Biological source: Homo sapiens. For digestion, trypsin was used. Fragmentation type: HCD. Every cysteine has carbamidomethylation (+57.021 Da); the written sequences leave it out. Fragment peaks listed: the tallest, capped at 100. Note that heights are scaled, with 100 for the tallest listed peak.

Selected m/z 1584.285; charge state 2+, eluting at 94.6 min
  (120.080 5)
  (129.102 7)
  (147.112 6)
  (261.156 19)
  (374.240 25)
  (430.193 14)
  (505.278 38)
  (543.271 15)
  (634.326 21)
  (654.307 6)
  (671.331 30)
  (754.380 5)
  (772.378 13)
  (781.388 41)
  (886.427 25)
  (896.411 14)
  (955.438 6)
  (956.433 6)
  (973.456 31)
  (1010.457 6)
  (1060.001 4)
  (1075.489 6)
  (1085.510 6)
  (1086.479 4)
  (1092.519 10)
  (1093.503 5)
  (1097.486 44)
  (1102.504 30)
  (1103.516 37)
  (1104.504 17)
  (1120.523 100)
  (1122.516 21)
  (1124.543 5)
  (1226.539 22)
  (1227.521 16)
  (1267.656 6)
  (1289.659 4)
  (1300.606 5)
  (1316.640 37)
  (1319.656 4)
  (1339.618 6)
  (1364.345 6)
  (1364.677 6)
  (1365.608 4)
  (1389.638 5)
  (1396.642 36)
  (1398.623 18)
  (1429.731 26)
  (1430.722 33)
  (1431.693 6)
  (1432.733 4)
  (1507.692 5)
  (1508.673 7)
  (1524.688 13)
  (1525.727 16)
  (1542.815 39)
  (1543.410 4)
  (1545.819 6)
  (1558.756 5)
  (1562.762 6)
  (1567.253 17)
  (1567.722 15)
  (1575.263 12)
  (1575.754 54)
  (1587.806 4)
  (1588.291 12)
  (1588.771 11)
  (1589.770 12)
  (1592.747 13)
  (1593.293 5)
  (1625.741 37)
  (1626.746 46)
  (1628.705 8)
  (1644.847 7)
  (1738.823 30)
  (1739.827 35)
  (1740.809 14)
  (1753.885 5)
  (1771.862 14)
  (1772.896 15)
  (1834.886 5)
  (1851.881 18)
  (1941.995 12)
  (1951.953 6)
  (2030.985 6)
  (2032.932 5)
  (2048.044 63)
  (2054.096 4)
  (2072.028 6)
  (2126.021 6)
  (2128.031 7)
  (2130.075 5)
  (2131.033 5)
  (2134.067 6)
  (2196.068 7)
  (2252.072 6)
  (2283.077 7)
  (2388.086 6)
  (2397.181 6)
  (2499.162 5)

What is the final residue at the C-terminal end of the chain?
Residue: lysine (K).

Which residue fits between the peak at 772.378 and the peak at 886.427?
The gap equals 114.049 and corresponds to asparagine (N), which has a residue mass of 114.043.

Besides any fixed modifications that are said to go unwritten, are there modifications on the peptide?
No, none to report.

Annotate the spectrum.
120.080 imm(F)
129.102 y1-H2O
147.112 y1
261.156 y2
374.240 y3
430.193 b4
505.278 y4
543.271 b5
634.326 y5
654.307 b6-NH3
671.331 b6
754.380 b7-H2O
772.378 b7
781.388 y6
886.427 b8
896.411 y7
955.438 b9-H2O
956.433 b9-NH3
973.456 b9
1010.457 y8
1097.486 y9
1102.504 b10-H2O
1103.516 b10-NH3
1120.523 b10
1226.539 y10
1316.640 b12
1339.618 y11
1396.642 y12
1429.731 b13
1507.692 y13-NH3
1524.688 y13
1542.815 b14
1575.263 precursor-H2O^2
1575.754 precursor-NH3^2
1625.741 y14
1626.746 y14 isotope
1738.823 y15
1739.827 y15 isotope
1753.885 b16-H2O
1834.886 y16-NH3
1851.881 y16
1941.995 b18
2030.985 y18-NH3
2048.044 y18

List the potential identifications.
GKEDLQTNSFPVLLTQGLESNDFEMLNK (very high, 99%)

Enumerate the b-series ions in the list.
b4, b5, b6, b7, b8, b9, b10, b12, b13, b14 and b18.

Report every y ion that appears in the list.
y1, y2, y3, y4, y5, y6, y7, y8, y9, y10, y11, y12, y13, y14, y15, y16 and y18.